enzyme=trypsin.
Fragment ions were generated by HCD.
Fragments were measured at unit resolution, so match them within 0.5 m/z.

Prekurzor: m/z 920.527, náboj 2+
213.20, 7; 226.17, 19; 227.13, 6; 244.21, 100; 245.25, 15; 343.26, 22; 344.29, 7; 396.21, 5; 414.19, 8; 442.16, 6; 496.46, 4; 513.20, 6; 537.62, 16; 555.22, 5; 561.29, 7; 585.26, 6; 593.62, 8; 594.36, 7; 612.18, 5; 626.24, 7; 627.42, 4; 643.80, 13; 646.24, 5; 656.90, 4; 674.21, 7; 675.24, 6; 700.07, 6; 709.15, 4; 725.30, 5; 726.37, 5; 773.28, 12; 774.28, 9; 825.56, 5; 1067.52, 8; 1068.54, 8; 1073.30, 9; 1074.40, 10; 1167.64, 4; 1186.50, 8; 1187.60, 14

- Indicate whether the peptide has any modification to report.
  No.

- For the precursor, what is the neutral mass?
  (m/z − 1.00728) × 2 = 1839.039 Da.

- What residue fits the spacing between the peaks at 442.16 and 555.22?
  With a residue mass of 113.08, leucine or isoleucine (L/I) matches the gap of 113.06.

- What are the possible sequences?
  KDSTELVGNEIVLVVPK
Conf.: very strong
Other contenders: none close

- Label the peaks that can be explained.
  y3 at 343.26, y4 at 442.16, y5 at 555.22, y10 at 1067.52, b5 at 561.29, b6 at 674.21, b7 at 773.28, b10 at 1073.30, b11 at 1186.50, b12^2 at 643.80, b4-18 at 414.19, a6 at 646.24, b2-18 or y2-18 at 226.17, y2 or b2 at 244.21

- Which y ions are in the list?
  y3, y4, y5 and y10.

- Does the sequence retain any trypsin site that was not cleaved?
  The peptide has 1, after K1.